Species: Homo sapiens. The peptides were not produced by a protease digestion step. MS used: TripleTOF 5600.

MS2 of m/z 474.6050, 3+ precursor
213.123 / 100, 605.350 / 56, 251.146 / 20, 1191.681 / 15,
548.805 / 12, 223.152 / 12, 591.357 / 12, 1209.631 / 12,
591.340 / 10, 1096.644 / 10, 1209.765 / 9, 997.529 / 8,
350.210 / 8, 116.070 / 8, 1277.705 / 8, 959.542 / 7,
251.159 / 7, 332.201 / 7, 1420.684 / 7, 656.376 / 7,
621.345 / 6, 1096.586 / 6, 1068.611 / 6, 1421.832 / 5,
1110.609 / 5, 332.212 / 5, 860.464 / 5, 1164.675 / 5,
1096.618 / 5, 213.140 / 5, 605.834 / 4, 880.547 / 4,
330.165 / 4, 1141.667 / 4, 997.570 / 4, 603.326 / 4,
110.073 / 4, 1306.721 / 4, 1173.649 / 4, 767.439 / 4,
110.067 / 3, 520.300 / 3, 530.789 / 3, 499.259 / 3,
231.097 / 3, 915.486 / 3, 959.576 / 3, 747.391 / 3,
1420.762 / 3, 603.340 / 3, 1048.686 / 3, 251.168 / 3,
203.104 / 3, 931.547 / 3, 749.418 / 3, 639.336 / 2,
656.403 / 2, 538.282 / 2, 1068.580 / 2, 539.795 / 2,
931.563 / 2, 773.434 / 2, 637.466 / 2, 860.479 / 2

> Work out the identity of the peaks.
116.07,y1 +P
213.12,y2 +P
251.15,b2 +HL
350.21,b3 +V
538.28,b5 +ST
639.34,b6 +T
767.44,b7 +K
997.53,b9 +TE
499.26,b9++
1096.59,b10 +V
548.81,b10++
1209.63,b11 +I
605.35,b11++
1306.72,b12 +P
332.21,b3-H2O
520.30,b5-H2O
621.35,b6-H2O
749.42,b7-H2O
539.80,b10-H2O++
1191.68,b11-H2O
223.15,a2
1068.58,a10
203.10,internal TT
231.10,internal TE
330.17,internal TEV
110.07,imm H

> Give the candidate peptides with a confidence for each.
HLVSTTKTEVIPP
Reliability: 99%